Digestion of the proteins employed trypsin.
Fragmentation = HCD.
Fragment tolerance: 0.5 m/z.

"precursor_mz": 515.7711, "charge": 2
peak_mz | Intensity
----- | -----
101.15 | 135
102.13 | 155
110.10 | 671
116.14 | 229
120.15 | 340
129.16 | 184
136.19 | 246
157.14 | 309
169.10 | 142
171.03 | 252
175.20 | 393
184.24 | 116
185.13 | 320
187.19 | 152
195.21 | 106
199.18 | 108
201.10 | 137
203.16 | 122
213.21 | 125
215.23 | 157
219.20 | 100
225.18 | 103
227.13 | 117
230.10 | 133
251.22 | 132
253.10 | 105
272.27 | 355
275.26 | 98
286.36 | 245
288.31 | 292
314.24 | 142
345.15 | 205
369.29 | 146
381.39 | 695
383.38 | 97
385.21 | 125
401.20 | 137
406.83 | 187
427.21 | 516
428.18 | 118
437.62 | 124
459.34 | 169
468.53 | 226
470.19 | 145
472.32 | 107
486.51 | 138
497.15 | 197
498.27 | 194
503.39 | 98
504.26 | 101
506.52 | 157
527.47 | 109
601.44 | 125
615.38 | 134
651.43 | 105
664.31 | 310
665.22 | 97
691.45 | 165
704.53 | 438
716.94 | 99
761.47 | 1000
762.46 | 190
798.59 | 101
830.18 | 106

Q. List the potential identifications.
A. LGVPC[+57.0215]EVTR
Conf.: confident
Next best: none

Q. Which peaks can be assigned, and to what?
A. 761.47 (y6) | 381.39 (y6^2+) | 175.20 (y1) | 664.31 (y5) | 157.14 (y1-H2O) | 171.03 (b2) | 762.46 (y6 iso1) | 459.34 (y8^2+) | 527.47 (b5) | 504.26 (y4) | 665.22 (y5 iso1)

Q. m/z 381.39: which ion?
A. m/z 381.39 is assigned as y6^2+, that is, the last 6 residues (PCEVTR), charge 2+.

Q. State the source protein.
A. tRNA(Ile)-lysidine synthase (tilS, Q9RV23), residues 92 to 100.

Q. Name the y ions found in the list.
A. y1, y4, y5, y6 and y8.

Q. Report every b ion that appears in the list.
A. b2 and b5.